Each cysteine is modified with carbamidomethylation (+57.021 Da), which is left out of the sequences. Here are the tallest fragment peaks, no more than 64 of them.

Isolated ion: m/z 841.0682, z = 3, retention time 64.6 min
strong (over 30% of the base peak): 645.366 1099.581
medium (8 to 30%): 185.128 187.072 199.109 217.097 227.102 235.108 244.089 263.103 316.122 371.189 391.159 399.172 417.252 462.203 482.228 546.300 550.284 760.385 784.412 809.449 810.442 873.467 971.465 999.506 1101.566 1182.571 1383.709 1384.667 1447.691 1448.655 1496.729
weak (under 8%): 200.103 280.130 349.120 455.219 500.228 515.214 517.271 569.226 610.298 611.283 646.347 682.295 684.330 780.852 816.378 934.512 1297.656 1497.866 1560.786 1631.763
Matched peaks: 417.252 (y3 +NRK); 546.300 (y4 +E); 645.366 (y5 +V); 760.385 (y6 +D); 873.467 (y7 +I); 1099.581 (y9 +PE); 550.284 (y9^2); 1447.691 (y12 +SNM(+15.99)); 1560.786 (y13 +L); 263.103 (b2 +FD); 391.159 (b3 +Q); 462.203 (b4 +A); 235.108 (a2); 185.128 (internal LA); 187.072 (internal EG); 199.109 (internal PE-CO); 200.103 (internal QA); 227.102 (internal PE); 349.120 (internal SNM(+15.99)); 371.189 (internal GELA)
Interpretation: FDQAEGELALSNM(+15.99)PEIDVENRK (probable) / FDQAEGELSLSNMPEIDVENRK (unlikely)
Another sequence also explains some of the peaks.
Modifications: oxidation on M13; Precursor error: +1.0 ppm; Explained intensity: 55%; Cleavages seen: 11 of 21; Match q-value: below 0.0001; Protein: Aminopeptidase (pepN, A0A0H2ZN13); Residues: 147-168; Order not fixed by the main ion series: F1-D2, E5-A9, S11-M13, P14-E15, N20-K22

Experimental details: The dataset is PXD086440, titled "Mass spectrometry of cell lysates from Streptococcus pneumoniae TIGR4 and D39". Organisms in this study: Streptococcus pneumoniae TIGR4 and Streptococcus pneumoniae D39. Conditions of this sample: strain: D39; genotype: wild type; material: cell lysate; extract: size-exclusion fractions 4-5, >10 kDa, SDS-PAGE band. Proteins were proteolysed with trypsin. MS used: Q Exactive HF.